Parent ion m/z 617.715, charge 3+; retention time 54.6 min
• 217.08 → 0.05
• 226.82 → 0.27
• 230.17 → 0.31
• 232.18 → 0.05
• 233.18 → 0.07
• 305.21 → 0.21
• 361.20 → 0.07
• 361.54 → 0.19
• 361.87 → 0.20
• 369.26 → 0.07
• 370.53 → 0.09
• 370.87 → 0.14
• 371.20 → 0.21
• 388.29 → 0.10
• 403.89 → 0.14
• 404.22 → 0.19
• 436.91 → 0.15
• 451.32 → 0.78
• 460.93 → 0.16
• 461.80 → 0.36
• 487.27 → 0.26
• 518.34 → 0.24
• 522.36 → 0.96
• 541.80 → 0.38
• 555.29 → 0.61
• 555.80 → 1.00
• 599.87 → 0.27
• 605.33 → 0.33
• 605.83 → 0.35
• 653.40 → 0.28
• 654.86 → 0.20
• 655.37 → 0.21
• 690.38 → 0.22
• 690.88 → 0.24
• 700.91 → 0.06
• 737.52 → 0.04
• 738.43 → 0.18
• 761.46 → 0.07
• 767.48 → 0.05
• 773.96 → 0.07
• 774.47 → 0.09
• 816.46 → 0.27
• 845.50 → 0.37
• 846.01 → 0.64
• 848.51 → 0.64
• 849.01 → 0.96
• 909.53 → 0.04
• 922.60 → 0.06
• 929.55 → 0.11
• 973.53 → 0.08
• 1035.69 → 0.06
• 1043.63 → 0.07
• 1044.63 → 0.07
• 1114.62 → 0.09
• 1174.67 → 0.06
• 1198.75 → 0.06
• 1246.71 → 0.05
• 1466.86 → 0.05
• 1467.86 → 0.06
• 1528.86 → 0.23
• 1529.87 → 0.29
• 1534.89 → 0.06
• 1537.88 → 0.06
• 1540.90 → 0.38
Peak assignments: {"451.32": "y_1 +K[TMTpro]", "522.36": "y_2 +A", "653.40": "y_3 +M", "816.46": "y_4 +Y", "929.55": "y_5 +I", "1114.62": "y_7 +GQ", "737.52": "b_1 +[TMTpro]-K[TMTpro]", "369.26": "b_1++", "922.60": "b_3 +GQ", "461.80": "b_3++", "1035.69": "b_4 +I", "518.34": "b_4++", "1198.75": "b_5 +Y", "599.87": "b_5++", "700.91": "b_7++ +MA", "305.21": "intact tag"}
Proposed peptides: {"[TMTpro]-K[TMTpro]GQIYMAK[TMTpro]": 0.99}
Modifications: a TMTpro tag on the N-terminus, a TMTpro tag on K1 and a TMTpro tag on K8
Molecular formula: C66[13C]21H146N14[15N]6O20S
Theoretical neutral mass: 1850.1270 Da
Intensity explained: 27%
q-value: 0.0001
Protein match: Peptidase M48 domain-containing protein (Bd2068, Q6MLE4)
Residues: 205-212
Species: Bdellovibrio bacteriovorus
Observed mass: 1850.123 Da
Order taken from the database: G2-Q3

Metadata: Species sampled: Bdellovibrio bacteriovorus HD100. The study measures the proteome of the predatory bacterium Bdellovibrio bacteriovorus HD100 across its whole predatory life cycle on Escherichia coli K-12 MG1655 prey, sampling from 15 min to 7 h after mixing, plus attack-phase predator and prey-only controls. Each biological replicate (five in total) was TMTpro 18-plex labelled with a pooled reference, then fractionated at high pH before LC-MS/MS. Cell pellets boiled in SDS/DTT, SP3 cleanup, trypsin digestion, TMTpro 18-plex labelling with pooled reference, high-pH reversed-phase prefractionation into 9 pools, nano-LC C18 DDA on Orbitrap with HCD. Sample conditions: strain: HD100 and K-12 MG1655; material: cell pellet; genotype: wild type; medium: Ca/HEPES buffer. The enzyme used for digestion was trypsin. The instrument used was Orbitrap Fusion Lumos.